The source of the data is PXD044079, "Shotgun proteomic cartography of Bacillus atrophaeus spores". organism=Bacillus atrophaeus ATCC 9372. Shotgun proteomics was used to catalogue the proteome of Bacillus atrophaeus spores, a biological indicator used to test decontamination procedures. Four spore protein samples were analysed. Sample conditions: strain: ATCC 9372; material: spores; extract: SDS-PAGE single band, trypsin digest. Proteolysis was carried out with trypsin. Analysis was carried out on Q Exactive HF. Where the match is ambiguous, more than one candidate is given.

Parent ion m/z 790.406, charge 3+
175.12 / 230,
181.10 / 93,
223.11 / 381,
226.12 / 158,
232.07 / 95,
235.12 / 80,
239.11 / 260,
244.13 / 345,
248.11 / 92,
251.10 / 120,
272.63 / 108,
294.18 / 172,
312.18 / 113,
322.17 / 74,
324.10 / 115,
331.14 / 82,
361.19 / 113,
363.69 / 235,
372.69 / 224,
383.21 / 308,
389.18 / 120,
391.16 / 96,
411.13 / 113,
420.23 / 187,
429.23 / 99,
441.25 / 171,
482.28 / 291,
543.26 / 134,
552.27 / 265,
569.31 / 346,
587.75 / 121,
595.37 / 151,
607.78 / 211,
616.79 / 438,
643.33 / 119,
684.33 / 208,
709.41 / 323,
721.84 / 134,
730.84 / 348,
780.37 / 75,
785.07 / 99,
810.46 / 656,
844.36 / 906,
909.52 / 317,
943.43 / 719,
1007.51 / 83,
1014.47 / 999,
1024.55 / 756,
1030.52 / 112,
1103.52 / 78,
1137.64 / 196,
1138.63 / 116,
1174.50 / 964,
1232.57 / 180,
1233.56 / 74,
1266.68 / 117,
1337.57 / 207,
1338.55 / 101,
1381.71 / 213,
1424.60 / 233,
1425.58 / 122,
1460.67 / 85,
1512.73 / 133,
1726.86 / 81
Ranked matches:
- HTAPHVTLMDEIDVTNLVAHR - 99%
Intensity explained: 49%
Bond coverage: 18 of 20
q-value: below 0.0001
From protein: Dihydrolipoamide acetyltransferase component of pyruvate dehydrogenase complex (BATR1942_05070, A0ABM5LW19)
Location: 235-255
Species: Bacillus atrophaeus
Neutral mass: 2368.196 Da
Identified fragments: 175.12 (y(1)), 312.18 (y(2)), 383.21 (y(3)), 482.28 (y(4)), 595.37 (y(5)), 709.41 (y(6)), 810.46 (y(7)), 909.52 (y(8)), 1024.55 (y(9)), 1137.64 (y(10)), 1266.68 (y(11)), 1381.71 (y(12)), 1512.73 (y(13)), 1726.86 (y(15)), 1030.52 (y(18)^2+), 239.11 (b(2)), 272.63 (b(5)^2+), 643.33 (b(6)), 322.17 (b(6)^2+), 372.69 (b(7)^2+), 429.23 (b(8)^2+), 1103.52 (b(10)), 552.27 (b(10)^2+), 1232.57 (b(11)), 616.79 (b(11)^2+), 1460.67 (b(13)), 730.84 (b(13)^2+), 780.37 (b(14)^2+), 363.69 (b(7)-H2O^2+), 420.23 (b(8)-H2O^2+), 543.26 (b(10)-H2O^2+), 607.78 (b(11)-H2O^2+), 721.84 (b(13)-H2O^2+), 235.12 (int PH)
Probable co-eluting peptide: GVSYC(+57.02)AVC(+57.02)DGAFFK, 2+, precursor 790.85. Ions: 244.13 (b(3)), 294.18 (y(2)), 441.25 (y(3)), 569.31 (y(5)), 684.33 (y(6)), 844.36 (y(7)), 943.43 (y(8)), 1014.47 (y(9)), 1174.50 (y(10)), 1337.57 (y(11)), 1424.60 (y(12))